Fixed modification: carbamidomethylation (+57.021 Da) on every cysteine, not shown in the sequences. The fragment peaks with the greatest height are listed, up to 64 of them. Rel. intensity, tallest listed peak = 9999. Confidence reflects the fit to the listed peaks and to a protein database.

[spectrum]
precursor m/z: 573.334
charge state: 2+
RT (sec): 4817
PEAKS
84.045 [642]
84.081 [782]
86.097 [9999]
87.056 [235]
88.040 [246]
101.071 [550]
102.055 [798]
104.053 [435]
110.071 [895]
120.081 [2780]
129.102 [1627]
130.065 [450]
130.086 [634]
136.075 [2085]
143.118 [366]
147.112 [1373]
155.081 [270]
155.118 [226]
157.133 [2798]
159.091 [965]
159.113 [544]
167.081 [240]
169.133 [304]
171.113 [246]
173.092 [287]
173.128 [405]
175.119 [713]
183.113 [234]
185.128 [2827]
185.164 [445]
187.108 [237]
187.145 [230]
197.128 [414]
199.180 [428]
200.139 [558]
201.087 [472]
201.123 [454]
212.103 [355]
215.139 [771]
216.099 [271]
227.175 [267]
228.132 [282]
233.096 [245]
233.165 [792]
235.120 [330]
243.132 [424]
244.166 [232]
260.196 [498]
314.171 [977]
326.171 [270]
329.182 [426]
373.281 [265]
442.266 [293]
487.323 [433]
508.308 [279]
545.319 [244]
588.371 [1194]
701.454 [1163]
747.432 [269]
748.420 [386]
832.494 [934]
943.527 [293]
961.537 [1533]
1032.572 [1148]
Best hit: IAEMLTNLLK
ID confidence: 99%
Molecular formula: C51H92N12O15S; Calculated monoisotopic mass: 1144.6526 Da; Backbone bonds with an ion: 9 of 9; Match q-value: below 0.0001; Neutral mass: 1144.653 Da; Residues the ladder does not order: none
Labelled peaks: 86.097: immonium L/I | 185.128: b2 | 157.133: a2 | 129.102: y1-H2O | 961.537: y8 | 147.112: y1 | 588.371: y5 | 701.454: y6 | 1032.572: y9 | 314.171: b3 | 832.494: y7 | 102.055: immonium E | 84.081: immonium K-NH3 | 215.139: int(LT) | 84.045: immonium E-H2O | 130.086: y1-NH3 | 200.139: int(NL-CO) | 260.196: y2 | 201.087: int(AE) | 104.053: immonium M | 487.323: y4 | 199.180: int(LL-CO) | 329.182: int(LTN) | 197.128: int(LT-H2O) | 943.527: y8-H2O | 442.266: int(LTNL) | 173.092: int(AE-CO) | 228.132: int(NL) | 216.099: int(TN) | 227.175: int(LL) | 373.281: y3 | 87.056: immonium N | 187.145: int(LT-CO)

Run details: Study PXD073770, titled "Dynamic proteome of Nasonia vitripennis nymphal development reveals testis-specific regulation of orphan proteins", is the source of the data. The biological material was derived from Nasonia vitripennis. Proteins were digested with trypsin. Instrument: Q Exactive HF.